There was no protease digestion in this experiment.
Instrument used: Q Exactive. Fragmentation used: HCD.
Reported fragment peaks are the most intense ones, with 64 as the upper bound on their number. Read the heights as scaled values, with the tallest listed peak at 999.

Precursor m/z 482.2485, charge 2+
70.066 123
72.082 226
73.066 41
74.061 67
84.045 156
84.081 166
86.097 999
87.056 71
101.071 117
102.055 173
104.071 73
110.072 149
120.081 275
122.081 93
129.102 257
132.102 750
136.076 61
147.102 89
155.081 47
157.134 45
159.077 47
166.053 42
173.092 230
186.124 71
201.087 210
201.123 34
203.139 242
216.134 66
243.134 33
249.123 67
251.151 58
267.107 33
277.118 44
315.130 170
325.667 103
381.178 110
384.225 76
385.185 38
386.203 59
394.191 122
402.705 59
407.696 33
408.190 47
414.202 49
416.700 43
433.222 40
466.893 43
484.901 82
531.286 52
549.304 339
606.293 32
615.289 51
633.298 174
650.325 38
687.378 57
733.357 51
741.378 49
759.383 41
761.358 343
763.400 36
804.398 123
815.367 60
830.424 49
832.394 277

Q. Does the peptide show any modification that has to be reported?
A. Nope.

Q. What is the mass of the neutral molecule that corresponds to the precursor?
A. Taking the proton mass 1.00728 off the m/z and then multiplying by 2 gives 962.482 Da.

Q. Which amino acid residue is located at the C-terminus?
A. That is leucine or isoleucine (L/I).

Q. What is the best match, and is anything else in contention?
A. FERAEQAL
Est. probability: 98%

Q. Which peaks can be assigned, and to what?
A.
- 84.045: immonium E-18
- 86.097: immonium L/I
- 101.071: immonium Q
- 102.055: immonium E
- 120.081: immonium F
- 132.102: y1
- 173.092: internal AE-28
- 201.087: internal AE
- 203.139: y2
- 249.123: a2
- 277.118: b2
- 381.178: b6^2+
- 407.696: b7-18^2+
- 408.190: b7-17^2+
- 416.700: b7^2+
- 433.222: b3
- 615.289: b5-18
- 633.298: b5
- 687.378: y6
- 733.357: a6
- 761.358: b6
- 804.398: a7
- 815.367: b7-17
- 832.394: b7

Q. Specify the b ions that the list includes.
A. b2, b3, b5, b6 and b7.

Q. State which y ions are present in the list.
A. y1, y2 and y6.

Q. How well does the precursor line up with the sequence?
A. Theoretical m/z = 482.2483, thus error = +0.3 ppm.